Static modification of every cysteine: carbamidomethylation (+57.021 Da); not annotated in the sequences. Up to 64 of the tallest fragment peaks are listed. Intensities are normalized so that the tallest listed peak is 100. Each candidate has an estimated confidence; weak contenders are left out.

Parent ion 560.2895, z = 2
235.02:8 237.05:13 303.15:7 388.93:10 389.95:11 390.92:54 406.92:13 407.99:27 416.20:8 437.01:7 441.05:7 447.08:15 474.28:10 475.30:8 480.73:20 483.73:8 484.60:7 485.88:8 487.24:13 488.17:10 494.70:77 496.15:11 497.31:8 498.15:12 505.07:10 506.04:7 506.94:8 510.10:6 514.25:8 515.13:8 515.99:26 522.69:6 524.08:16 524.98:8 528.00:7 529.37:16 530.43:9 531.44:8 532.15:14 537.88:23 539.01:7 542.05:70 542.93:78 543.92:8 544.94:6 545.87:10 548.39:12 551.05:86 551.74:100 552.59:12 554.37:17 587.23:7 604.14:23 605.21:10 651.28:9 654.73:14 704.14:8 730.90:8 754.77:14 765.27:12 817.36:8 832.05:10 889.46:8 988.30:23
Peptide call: VADAM[+31.9898]LAQGVI
P(correct): 40%
Competing matches: something unlisted (confidence 60%)
Neutral mass: 1118.564 Da
Identified fragments: parent-18^2+ at 551.74; b10 at 988.30; y5 at 487.24; b7 at 704.14; y4 at 416.20; b9 at 889.46; y8-17 at 817.36

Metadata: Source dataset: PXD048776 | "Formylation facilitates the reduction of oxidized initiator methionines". The sample was sourced from Escherichia coli. The sample: method: C18 nanoLC, Orbitrap Fusion Lumos, positive mode, DDA CID. Proteolytic enzyme: trypsin. Acquired with CID fragmentation. Expect fragment mass errors of up to 0.5 m/z.